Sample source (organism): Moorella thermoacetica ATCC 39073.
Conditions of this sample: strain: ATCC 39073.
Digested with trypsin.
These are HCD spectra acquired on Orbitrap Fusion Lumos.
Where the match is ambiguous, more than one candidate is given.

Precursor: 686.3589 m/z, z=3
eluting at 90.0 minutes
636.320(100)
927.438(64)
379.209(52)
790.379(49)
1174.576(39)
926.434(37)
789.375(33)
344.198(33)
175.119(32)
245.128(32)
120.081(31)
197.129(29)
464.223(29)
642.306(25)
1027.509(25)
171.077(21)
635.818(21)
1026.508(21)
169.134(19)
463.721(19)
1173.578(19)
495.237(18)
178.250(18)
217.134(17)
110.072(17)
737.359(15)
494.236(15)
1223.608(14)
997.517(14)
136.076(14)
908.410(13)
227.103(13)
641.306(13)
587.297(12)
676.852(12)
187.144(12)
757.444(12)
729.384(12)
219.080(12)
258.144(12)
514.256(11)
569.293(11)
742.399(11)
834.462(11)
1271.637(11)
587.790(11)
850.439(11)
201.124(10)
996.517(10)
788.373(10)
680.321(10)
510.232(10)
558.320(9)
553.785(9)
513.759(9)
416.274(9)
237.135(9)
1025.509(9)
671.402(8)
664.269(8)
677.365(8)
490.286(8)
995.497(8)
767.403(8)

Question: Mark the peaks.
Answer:
175.119 → y1
510.232 → y4
737.359 → y6
850.439 → y7
997.517 → y8
1223.608 → y10
558.320 → b5
671.402 → b6
834.462 → b7
110.072 → H immonium
120.081 → F immonium
136.076 → Y immonium

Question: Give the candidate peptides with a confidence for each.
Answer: LHLGHLYPEFLNLYGDR
Match probability: 98%

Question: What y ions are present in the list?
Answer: y1, y4, y6, y7, y8 and y10.